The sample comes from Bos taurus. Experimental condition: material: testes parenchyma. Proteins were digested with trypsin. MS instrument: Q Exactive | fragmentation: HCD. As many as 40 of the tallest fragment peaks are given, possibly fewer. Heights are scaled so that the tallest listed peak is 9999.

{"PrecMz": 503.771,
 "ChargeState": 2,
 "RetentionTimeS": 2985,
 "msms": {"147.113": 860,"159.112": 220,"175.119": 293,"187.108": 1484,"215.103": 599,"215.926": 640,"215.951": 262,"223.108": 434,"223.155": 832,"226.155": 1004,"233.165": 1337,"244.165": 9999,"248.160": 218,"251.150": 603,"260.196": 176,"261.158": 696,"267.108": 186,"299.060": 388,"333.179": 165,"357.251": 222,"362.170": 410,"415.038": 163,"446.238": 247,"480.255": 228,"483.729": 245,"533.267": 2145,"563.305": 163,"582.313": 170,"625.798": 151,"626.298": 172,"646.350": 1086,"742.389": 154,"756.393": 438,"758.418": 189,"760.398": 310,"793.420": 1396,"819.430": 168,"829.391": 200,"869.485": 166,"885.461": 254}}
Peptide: HILYFGEK, probability 90%
Chemical formula: C49H71N11O12
Monoisotopic mass: 1005.5284 Da
Organism: Bos taurus
Precursor neutral mass: 1005.527 Da
Order not shown by the fragments: L3-Y4, G6-E7
Ions assigned:
mz,ion
147.113,y1
333.179,y3
480.255,y4
756.393,y6
869.485,y7
251.150,b2
223.155,a2